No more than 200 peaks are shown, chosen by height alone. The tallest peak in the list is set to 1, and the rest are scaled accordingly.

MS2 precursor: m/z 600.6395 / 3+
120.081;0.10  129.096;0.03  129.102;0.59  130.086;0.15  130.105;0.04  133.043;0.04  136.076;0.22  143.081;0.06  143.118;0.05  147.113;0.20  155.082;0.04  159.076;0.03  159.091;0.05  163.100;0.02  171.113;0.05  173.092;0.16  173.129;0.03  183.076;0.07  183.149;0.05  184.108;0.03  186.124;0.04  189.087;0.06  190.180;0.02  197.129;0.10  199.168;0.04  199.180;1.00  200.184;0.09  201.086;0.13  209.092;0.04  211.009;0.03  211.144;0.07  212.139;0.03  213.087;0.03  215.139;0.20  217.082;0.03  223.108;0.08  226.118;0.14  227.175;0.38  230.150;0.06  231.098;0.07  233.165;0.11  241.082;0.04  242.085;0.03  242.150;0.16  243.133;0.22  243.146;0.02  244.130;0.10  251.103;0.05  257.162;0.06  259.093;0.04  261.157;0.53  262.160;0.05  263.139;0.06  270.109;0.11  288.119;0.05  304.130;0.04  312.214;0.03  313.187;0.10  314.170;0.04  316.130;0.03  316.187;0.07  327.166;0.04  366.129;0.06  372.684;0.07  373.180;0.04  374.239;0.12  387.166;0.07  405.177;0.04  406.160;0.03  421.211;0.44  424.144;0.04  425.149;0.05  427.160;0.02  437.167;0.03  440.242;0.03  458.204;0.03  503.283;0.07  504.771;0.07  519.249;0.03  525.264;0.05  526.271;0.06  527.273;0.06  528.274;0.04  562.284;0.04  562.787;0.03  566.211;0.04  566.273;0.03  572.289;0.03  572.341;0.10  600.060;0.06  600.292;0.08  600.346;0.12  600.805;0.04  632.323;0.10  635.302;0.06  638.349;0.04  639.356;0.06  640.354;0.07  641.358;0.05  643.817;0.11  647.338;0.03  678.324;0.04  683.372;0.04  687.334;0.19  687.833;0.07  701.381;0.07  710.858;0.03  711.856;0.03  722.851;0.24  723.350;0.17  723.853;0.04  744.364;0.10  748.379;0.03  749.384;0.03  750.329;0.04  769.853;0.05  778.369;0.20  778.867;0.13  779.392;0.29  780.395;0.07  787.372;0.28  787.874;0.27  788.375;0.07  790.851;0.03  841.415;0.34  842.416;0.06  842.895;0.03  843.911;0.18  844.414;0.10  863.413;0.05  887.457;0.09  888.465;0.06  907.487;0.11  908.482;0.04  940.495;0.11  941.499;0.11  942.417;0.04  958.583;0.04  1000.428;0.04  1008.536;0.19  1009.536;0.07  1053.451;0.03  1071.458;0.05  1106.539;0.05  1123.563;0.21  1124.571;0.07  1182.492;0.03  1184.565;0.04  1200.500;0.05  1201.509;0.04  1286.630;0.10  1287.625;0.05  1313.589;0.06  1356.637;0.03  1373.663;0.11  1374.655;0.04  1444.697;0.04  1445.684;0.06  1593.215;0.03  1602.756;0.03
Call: ILEASYDTKFEEINK (confidence 99%)
PTMs: none
Calculated mass: 1798.8989 Da
Share of listed intensity explained: 63%
Cleavages seen: 14 of 14
Measured neutral mass: 1798.897 Da
Termini: one end was not made by the enzyme
Fragment annotation: 120.08 is F immonium, 129.10 is y1-H2O, 130.09 is y1-NH3, 130.11 is y1-H2O iso1, 136.08 is Y immonium, 147.11 is y1, 159.08 is int. AS, 173.09 is int. EA-CO, 183.08 is int. EA-H2O, 189.09 is int. DT-CO, 199.18 is a2, 200.18 is a2 iso1, 201.09 is int. EA, 212.14 is int. TK-H2O, 215.14 is int. LE-CO, 217.08 is int. DT, 223.11 is int. SY-CO, 227.18 is b2, 230.15 is int. TK, 231.10 is int. EE-CO, 241.08 is int. EE-H2O, 243.13 is int. LE, 243.15 is y2-H2O, 244.13 is y2-NH3, 251.10 is int. SY, 259.09 is int. EE, 261.16 is y2, 262.16 is y2 iso1, 270.11 is int. EAS-H2O, 288.12 is int. EAS, 314.17 is int. LEA, 366.13 is int. SYD, 374.24 is y3, 406.16 is int. FEE, 437.17 is int. ASYD, 503.28 is y4, 504.77 is y8^2, 519.25 is int. FEEI, 562.28 is y9^2, 562.79 is y9^2 iso1, 632.32 is y5, 635.30 is y10-NH3^2, 643.82 is y10^2, 678.32 is y11-H2O^2, 687.33 is y11^2, 687.83 is y11^2 iso1, 722.85 is y12^2, 723.35 is y12^2 iso1, 723.85 is y12^2 iso2, 778.37 is y13-H2O^2, 778.87 is y13-H2O^2 iso1, 779.39 is y6, 780.40 is y6 iso1, 787.37 is y13^2, 787.87 is y13^2 iso1, 788.38 is y13^2 iso2, 843.91 is y14^2, 844.41 is y14^2 iso1, 907.49 is y7, 1008.54 is y8, 1009.54 is y8 iso1, 1106.54 is y9-NH3, 1123.56 is y9, 1124.57 is y9 iso1, 1286.63 is y10, 1287.63 is y10 iso1, 1356.64 is y11-NH3, 1373.66 is y11, 1374.66 is y11 iso1, 1444.70 is y12

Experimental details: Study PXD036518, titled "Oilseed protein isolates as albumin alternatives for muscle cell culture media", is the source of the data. Sample details: organism: Glycine max; material: soybean protein isolate; extract: alkaline extraction, acid precipitation, soluble at pH 7.2, ultrafiltration 3 kDa. Digestion enzyme: trypsin. Instrument: Orbitrap Exploris 480 (fragmentation by HCD).